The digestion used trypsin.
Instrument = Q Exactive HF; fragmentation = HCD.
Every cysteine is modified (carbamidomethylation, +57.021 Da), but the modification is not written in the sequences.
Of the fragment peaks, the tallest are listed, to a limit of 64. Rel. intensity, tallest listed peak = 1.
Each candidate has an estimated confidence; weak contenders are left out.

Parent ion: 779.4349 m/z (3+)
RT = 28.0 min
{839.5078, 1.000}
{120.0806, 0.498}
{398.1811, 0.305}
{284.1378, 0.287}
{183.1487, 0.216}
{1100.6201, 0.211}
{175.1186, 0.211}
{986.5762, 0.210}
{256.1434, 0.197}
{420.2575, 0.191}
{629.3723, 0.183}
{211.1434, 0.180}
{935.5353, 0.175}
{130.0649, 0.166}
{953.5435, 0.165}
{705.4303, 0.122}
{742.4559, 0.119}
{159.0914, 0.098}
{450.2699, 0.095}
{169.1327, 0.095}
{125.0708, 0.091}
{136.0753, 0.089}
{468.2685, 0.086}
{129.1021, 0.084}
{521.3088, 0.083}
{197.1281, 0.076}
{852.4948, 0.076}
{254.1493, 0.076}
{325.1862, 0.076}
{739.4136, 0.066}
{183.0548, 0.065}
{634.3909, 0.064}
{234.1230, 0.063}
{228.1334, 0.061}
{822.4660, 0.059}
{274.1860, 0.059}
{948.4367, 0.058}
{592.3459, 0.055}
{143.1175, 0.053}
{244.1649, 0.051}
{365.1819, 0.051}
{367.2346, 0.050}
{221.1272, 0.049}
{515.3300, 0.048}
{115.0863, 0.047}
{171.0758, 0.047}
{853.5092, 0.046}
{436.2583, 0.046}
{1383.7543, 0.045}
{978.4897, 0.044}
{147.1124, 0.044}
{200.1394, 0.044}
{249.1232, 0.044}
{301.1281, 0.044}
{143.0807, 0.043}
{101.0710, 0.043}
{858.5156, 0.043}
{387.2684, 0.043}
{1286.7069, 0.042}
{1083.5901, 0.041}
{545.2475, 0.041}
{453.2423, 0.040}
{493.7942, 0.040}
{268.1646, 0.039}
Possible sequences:
1) LPVGPVAAFTPWNFPINQIVR, firm
Modifications: none; Chemical formula: C113H170N28O26; Calculated mass: 2335.2841 Da; Share of listed intensity explained: 82%; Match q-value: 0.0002; Observed mass: 2335.283 Da
Fragment annotation:
{839.5078, 1.000} y7
{120.0806, 0.498} Imm-F
{398.1811, 0.305} int(PWN)
{284.1378, 0.287} int(PW)
{183.1487, 0.216} a2
{1100.6201, 0.211} y9
{175.1186, 0.211} y1
{986.5762, 0.210} y8
{256.1434, 0.197} int(PW-CO)
{420.2575, 0.191} y7^2+
{629.3723, 0.183} y5
{211.1434, 0.180} b2
{935.5353, 0.175} b10-H2O
{130.0649, 0.166} unassigned
{953.5435, 0.165} b10
{705.4303, 0.122} b8
{742.4559, 0.119} y6
{159.0914, 0.098} Imm-W
{450.2699, 0.095} int(PVGPV)
{169.1327, 0.095} int(PV-CO)
{125.0708, 0.091} unassigned
{136.0753, 0.089} unassigned
{468.2685, 0.086} unassigned
{129.1021, 0.084} unassigned
{521.3088, 0.083} int(PVGPVA)
{197.1281, 0.076} int(PV)
{852.4948, 0.076} b9
{254.1493, 0.076} int(PVG)
{325.1862, 0.076} int(PIN)
{739.4136, 0.066} unassigned
{183.0548, 0.065} unassigned
{634.3909, 0.064} b7
{234.1230, 0.063} unassigned
{228.1334, 0.061} int(IN)
{822.4660, 0.059} unassigned
{274.1860, 0.059} y2
{948.4367, 0.058} unassigned
{592.3459, 0.055} unassigned
{143.1175, 0.053} unassigned
{244.1649, 0.051} unassigned
{365.1819, 0.051} unassigned
{367.2346, 0.050} b4
{221.1272, 0.049} int(FT-CO)
{515.3300, 0.048} y4
{115.0863, 0.047} int(AA-CO)
{171.0758, 0.047} unassigned
{853.5092, 0.046} unassigned
{436.2583, 0.046} unassigned
{1383.7543, 0.045} y11
{978.4897, 0.044} unassigned
{147.1124, 0.044} unassigned
{200.1394, 0.044} int(IN-CO)
{249.1232, 0.044} int(FT)
{301.1281, 0.044} int(WN)
{143.0807, 0.043} int(AA)
{101.0710, 0.043} Imm-Q
{858.5156, 0.043} unassigned
{387.2684, 0.043} y3
{1286.7069, 0.042} y10
{1083.5901, 0.041} y9-NH3
{545.2475, 0.041} int(PWNF)
{453.2423, 0.040} int(PINQ)
{493.7942, 0.040} y8^2+
{268.1646, 0.039} int(PVA)